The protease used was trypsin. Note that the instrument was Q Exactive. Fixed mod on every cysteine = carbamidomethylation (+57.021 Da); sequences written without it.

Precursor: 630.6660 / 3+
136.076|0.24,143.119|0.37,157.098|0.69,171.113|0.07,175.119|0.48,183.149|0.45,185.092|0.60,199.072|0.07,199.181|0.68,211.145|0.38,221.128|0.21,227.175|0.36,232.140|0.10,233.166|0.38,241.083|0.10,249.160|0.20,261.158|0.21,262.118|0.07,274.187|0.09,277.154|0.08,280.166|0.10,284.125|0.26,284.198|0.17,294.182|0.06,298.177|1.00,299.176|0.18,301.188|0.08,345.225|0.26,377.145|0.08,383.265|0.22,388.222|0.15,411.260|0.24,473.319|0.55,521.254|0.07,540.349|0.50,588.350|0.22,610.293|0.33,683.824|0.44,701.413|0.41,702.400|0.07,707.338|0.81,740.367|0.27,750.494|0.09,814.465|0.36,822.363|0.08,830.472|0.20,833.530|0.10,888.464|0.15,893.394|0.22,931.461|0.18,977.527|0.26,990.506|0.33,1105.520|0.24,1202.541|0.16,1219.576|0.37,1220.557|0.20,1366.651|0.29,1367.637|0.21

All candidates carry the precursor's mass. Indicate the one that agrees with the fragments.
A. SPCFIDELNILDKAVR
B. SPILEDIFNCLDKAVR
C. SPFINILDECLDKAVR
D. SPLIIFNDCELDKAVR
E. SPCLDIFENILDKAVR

The answer is D. Matches among the b and y ions: 6 for A, 9 for B, 8 for C, 16 for D and 6 for E.

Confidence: secure, 99%
Matched peaks: 298.177 -> b3; 157.098 -> a2; 199.181 -> internal-LI-28; 185.092 -> b2; 473.319 -> y4; 175.119 -> y1; 183.149 -> internal-PL-28; 683.824 -> y11^2; 233.166 -> internal-IF-28; 211.145 -> internal-PL; 143.119 -> internal-AV-28; 1219.576 -> y10; 227.175 -> internal-LI; 990.506 -> y8; 610.293 -> y10^2; 1366.651 -> y11; 740.367 -> y12^2; 345.225 -> y3; 411.260 -> b4; 1105.520 -> y9; 588.350 -> y5; 383.265 -> a4; 261.158 -> internal-IF; 830.472 -> y7; 1202.541 -> y10-17; 280.166 -> b3-18; 274.187 -> y2; 377.145 -> internal-FND; 262.118 -> internal-FN; 171.113 -> internal-AV